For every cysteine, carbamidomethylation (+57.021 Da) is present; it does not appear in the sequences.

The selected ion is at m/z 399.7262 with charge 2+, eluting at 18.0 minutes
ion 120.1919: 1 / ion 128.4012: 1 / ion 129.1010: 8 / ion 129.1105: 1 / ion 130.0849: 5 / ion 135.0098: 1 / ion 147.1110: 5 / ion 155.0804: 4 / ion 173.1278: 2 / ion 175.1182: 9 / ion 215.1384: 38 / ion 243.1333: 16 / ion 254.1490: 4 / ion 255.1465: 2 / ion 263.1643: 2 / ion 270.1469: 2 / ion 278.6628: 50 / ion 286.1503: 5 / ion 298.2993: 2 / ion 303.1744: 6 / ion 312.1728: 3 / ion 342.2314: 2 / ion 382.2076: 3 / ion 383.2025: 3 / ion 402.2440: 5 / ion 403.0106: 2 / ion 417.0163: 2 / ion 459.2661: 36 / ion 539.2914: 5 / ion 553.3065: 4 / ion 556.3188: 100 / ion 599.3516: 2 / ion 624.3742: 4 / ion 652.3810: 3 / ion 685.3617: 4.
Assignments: y1 = 175.1182, y2 = 303.1744, y3 = 402.2440, y4 = 459.2661, y5 = 556.3188, y5^2+ = 278.6628, y6 = 685.3617, b2 = 243.1333, y2-NH3 = 286.1503, y5-NH3 = 539.2914, y5-NH3^2+ = 270.1469, a2 = 215.1384, internal PG = 155.0804, internal PGV = 254.1490, internal PGVQ = 382.2076
Peptide call: IEPGVQR
Estimated probability: 99%
Modified residues: none; Formula: C34H59N11O11; Mass error: -2.1 ppm; Cleavages seen: 6 of 6; Measured neutral mass: 797.438 Da; Order taken from the database: none

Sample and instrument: Proteins were cut into peptides with trypsin. These are HCD spectra acquired on LTQ Orbitrap Elite.